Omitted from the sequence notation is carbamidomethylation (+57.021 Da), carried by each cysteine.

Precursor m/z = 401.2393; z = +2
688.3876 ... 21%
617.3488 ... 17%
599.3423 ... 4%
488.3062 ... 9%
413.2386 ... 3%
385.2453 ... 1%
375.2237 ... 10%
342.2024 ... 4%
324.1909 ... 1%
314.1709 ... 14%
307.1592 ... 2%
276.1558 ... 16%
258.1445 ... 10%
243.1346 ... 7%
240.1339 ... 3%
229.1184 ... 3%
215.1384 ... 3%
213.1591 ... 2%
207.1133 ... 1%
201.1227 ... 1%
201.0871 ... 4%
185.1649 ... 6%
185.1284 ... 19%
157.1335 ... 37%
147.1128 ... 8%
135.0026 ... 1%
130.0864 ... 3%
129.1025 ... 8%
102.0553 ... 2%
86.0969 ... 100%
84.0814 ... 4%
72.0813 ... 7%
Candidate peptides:
* LAELVEK: 99%
Theoretical neutral mass: 800.4644 Da
Share of listed intensity explained: 97%
Bonds covered: 6 of 6
Organism: Verticillium dahliae
Observed mass: 800.464 Da
Order not shown by the fragments: none
Ion assignments:
688.3876 ... 21% (y6)
617.3488 ... 17% (y5)
599.3423 ... 4% (y5-18)
488.3062 ... 9% (y4)
413.2386 ... 3% (internal AELV)
385.2453 ... 1% (?)
375.2237 ... 10% (y3)
342.2024 ... 4% (internal ELV)
324.1909 ... 1% (internal ELV-18)
314.1709 ... 14% (b3)
307.1592 ... 2% (?)
276.1558 ... 16% (y2)
258.1445 ... 10% (y2-18)
243.1346 ... 7% (internal EL)
240.1339 ... 3% (?)
229.1184 ... 3% (internal VE)
215.1384 ... 3% (internal EL-28)
213.1591 ... 2% (internal LV)
207.1133 ... 1% (?)
201.1227 ... 1% (internal VE-28)
201.0871 ... 4% (internal AE)
185.1649 ... 6% (internal LV-28)
185.1284 ... 19% (b2)
157.1335 ... 37% (a2)
147.1128 ... 8% (y1)
135.0026 ... 1% (?)
130.0864 ... 3% (y1-17)
129.1025 ... 8% (y1-18)
102.0553 ... 2% (E immonium)
86.0969 ... 100% (L/I immonium)
84.0814 ... 4% (K-17 immonium)
72.0813 ... 7% (V immonium)

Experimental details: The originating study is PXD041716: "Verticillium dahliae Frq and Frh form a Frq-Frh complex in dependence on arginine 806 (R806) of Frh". Sample: Verticillium dahliae JR2. Experimental condition: strain: JR2; material: mycelium; medium: simulated xylem medium; time: 2 days; extract: GFP pull-down eluate. Proteins were cut into peptides with trypsin. The measurements were made on Q Exactive HF. The peak lists were processed by MaxQuant, which moves fragments of known charge to their 1+ m/z.